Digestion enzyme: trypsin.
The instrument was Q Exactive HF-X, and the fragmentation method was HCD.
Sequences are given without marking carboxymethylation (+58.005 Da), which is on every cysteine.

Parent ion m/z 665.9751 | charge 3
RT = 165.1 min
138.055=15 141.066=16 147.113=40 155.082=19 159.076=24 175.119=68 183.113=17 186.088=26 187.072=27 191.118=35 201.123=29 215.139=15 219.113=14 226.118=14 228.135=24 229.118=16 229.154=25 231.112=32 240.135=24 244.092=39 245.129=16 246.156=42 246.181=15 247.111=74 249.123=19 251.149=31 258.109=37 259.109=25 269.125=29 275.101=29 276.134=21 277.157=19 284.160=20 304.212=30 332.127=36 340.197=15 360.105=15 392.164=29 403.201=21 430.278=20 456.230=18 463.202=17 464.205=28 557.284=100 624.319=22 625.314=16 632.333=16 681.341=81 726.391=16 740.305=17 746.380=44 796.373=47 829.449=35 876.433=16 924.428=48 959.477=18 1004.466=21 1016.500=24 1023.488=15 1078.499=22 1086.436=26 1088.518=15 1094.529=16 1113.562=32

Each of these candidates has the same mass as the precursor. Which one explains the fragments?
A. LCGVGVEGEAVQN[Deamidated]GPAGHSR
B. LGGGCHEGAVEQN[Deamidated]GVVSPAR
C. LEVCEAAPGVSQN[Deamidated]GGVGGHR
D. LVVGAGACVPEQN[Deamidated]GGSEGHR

Answer: A
How many b and y ions does each candidate match? 10 for A, 3 for B, 1 for C and 1 for D.

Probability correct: 99%
Peak identities: y1 = 175.119 | int. GPA = 226.118 | a2 = 247.111 | int. GEA = 258.109 | b2 = 275.101 | b3 = 332.127 | y4 = 456.230 | y6 = 624.319 | y7 = 681.341 | y8 = 796.373 | y9 = 924.428 | y10 = 1023.488 | y11 = 1094.529